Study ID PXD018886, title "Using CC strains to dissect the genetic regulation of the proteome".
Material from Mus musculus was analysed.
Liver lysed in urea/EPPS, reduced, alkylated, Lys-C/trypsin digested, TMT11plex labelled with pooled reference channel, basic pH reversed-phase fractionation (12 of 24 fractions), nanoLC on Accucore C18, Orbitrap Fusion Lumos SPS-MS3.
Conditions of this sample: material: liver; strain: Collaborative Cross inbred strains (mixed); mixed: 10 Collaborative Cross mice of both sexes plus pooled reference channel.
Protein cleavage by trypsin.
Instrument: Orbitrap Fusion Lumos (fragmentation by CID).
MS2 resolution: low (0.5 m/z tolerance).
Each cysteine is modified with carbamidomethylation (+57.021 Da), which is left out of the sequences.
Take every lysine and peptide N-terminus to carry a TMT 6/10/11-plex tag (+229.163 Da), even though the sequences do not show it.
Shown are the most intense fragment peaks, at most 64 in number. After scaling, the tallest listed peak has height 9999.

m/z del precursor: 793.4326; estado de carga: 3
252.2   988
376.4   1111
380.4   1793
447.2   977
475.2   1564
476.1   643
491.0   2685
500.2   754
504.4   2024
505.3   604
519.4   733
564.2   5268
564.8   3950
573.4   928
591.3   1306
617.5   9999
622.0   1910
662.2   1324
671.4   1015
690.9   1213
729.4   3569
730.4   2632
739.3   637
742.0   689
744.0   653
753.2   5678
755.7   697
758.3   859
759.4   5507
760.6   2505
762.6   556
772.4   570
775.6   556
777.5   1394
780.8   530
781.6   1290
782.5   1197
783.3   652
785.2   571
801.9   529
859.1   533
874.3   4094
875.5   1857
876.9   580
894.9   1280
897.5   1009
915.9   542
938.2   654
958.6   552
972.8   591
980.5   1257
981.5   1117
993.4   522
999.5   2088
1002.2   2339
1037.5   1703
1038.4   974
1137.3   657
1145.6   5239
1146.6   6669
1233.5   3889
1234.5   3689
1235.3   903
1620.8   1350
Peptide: W(+31.99)LPAPATFPVYDPASGAK (confidence 80%)
Marked peaks: y1 376.4, y2 447.2, y3 504.4, y4 591.3, y6 759.4, y6++ 380.4, y7 874.3, y8 1037.5, y8++ 519.4, y10 1233.5, y10++ 617.5, y11++ 690.9, b4 729.4, b6 897.5, b8 1145.6, b9++ 622.0, b10++ 671.4, b11++ 753.2, b13++ 859.1, b14++ 894.9, b15++ 938.2, b17++ 1002.2, b7-H2O 980.5, b11-H2O++ 744.0, b8++ or y4-H2O 573.4, y5 or b10-H2O++ 662.2, y3 13C 505.3, y7 13C 875.5, y8 13C 1038.4, y10 13C 1234.5